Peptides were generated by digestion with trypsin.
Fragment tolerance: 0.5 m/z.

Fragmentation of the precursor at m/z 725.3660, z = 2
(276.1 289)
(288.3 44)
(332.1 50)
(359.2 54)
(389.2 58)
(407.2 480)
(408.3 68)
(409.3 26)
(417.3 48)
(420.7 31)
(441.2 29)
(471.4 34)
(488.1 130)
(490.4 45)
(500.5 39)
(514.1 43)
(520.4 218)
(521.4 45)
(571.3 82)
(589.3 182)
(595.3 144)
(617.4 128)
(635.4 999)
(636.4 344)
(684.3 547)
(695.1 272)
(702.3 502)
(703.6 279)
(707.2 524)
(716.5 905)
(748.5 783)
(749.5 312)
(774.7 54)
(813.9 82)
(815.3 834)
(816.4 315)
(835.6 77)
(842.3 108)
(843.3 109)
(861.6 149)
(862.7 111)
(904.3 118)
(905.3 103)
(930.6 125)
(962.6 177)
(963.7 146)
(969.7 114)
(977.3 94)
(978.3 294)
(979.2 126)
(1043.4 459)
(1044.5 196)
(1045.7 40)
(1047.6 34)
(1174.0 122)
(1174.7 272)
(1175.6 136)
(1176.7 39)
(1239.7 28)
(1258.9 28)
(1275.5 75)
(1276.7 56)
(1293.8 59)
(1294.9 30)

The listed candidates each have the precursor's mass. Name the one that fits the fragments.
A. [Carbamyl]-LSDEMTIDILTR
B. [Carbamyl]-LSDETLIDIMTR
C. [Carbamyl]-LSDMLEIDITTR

Answer: B
b and y ions matched: 9 for A, 17 for B and 6 for C.

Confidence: 90%
Assigned peaks: 276.1 -> y2 | 359.2 -> b3 | 389.2 -> y3-H2O | 407.2 -> y3 | 408.3 -> y3 isotope | 488.1 -> b4 | 520.4 -> y4 | 521.4 -> y4 isotope | 571.3 -> b5-H2O | 589.3 -> b5 | 617.4 -> y5-H2O | 635.4 -> y5 | 636.4 -> y5 isotope | 684.3 -> b6-H2O | 702.3 -> b6 | 716.5 -> p-H2O 2+ | 748.5 -> y6 | 749.5 -> y6 isotope | 815.3 -> b7 | 816.4 -> b7 isotope | 861.6 -> y7 | 930.6 -> b8 | 962.6 -> y8 | 1043.4 -> b9 | 1044.5 -> b9 isotope | 1174.7 -> b10 | 1175.6 -> b10 isotope | 1293.8 -> y11 | 1294.9 -> y11 isotope